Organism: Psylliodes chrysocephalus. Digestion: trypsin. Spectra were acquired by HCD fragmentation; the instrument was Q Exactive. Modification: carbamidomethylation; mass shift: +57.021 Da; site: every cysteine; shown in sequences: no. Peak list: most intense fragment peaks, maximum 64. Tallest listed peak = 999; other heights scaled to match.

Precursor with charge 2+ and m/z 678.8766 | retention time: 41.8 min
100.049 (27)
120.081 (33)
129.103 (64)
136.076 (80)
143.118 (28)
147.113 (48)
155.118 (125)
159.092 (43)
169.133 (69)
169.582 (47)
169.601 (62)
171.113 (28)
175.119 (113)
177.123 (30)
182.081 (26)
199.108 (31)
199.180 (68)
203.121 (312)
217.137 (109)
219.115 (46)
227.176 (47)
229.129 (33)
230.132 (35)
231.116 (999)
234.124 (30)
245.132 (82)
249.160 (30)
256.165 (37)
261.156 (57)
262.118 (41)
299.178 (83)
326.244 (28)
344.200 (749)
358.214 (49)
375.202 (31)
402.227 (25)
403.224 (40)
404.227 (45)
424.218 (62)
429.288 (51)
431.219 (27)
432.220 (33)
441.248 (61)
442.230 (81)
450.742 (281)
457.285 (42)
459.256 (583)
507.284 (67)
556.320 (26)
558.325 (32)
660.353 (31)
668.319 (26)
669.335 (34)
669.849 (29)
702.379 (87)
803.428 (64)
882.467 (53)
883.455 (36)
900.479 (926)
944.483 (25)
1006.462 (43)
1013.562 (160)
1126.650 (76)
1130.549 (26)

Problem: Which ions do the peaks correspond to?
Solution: {"147.11": "y1 +K", "261.16": "y2 +N", "459.26": "y4 +PT", "558.33": "y5 +V", "702.38": "y7 +GS", "803.43": "y8 +T", "900.48": "y9 +P", "450.74": "y9^2", "1013.56": "y10 +L", "507.28": "y10^2", "1126.65": "y11 +I", "231.12": "b2 +VM", "344.20": "b3 +I", "457.29": "b4 +L", "129.10": "y1-H2O", "441.25": "y4-H2O", "442.23": "y4-NH3", "882.47": "y9-H2O", "883.46": "y9-NH3", "203.12": "a2", "429.29": "a4", "171.11": "internal PT-CO", "199.11": "internal PT", "199.18": "internal IL-CO", "217.14": "internal MI-CO", "227.18": "internal IL", "245.13": "internal MI", "358.21": "internal MIL"}

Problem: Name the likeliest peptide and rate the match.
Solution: VMILPTGSVPTNK
Assignment confidence: 0.90
Next best: -

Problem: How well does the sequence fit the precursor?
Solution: The deviation from the calculated m/z of 678.8814 is -7.1 ppm.

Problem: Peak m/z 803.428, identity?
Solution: The peak at m/z 803.428 is y8: the last 8 residues (TGSVPTNK), charge 1+.